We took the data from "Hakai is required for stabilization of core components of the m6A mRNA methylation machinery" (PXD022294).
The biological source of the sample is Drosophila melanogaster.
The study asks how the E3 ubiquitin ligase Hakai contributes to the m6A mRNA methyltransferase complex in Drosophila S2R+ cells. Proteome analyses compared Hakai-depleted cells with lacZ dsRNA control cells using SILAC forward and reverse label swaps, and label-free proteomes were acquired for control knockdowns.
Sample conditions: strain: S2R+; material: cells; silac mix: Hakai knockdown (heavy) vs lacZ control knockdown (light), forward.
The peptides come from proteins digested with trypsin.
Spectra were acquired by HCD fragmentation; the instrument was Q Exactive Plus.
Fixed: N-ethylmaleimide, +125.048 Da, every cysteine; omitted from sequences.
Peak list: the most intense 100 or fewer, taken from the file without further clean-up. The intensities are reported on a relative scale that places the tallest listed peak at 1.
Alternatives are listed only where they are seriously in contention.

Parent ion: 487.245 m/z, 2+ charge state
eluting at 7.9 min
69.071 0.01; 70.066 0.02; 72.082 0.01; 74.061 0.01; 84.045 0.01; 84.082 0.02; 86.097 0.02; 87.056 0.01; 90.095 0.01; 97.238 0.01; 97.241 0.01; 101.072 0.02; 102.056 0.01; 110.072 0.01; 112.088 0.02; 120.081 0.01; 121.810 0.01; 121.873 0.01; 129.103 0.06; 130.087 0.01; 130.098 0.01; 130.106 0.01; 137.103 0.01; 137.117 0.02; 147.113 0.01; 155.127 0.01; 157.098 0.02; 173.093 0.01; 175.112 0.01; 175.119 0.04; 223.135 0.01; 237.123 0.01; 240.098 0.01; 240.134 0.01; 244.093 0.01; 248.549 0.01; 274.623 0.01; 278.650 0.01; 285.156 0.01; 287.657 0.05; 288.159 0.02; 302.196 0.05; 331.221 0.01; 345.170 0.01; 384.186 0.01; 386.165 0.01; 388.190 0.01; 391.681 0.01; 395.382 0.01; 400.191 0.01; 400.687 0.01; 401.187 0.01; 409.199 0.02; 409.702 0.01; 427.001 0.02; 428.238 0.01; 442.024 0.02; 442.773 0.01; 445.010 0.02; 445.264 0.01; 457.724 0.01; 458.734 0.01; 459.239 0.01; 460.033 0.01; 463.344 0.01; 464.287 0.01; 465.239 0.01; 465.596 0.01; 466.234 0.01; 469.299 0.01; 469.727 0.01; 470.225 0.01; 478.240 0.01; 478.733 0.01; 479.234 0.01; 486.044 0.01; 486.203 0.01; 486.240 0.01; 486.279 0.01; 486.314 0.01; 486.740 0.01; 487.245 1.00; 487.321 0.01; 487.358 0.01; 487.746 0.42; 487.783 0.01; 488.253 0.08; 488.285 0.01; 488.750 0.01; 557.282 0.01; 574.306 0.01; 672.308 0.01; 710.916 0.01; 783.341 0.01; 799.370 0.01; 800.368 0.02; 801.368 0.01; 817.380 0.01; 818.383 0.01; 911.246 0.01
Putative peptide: GVQDENRR
How sure: 0.99
Molecular formula: C37H64N16O15; Explained intensity: 76%; Bond coverage: 7 of 7; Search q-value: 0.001; Protein match: Autophagy-related 16, isoform F (Atg16, B7Z0R7); Position in protein: 173-180; Organism: Drosophila melanogaster
Interpreted peaks:
72.082: V immonium
84.045: E-H2O immonium
87.056: N immonium
101.072: Q immonium
102.056: E immonium
112.088: R-NH3 immonium
129.103: a2
130.106: a2 iso1
157.098: b2
175.119: y1
244.093: QD internal
278.650: y4-H2O++
285.156: b3
287.657: y4++
288.159: y4++ iso1
331.221: y2
345.170: y5++
400.191: b7++
400.687: y6-NH3++
401.187: y6-NH3++ iso1
409.199: y6++
409.702: y6++ iso1
428.238: y3-NH3
445.264: y3
458.734: y7++
478.240: p-H2O++
478.733: p-NH3++
479.234: p-NH3++ iso1
487.245: p++
487.746: p++ iso1
557.282: y4-NH3
574.306: y4
672.308: y5-NH3
799.370: b7
800.368: y6-NH3
801.368: y6-NH3 iso1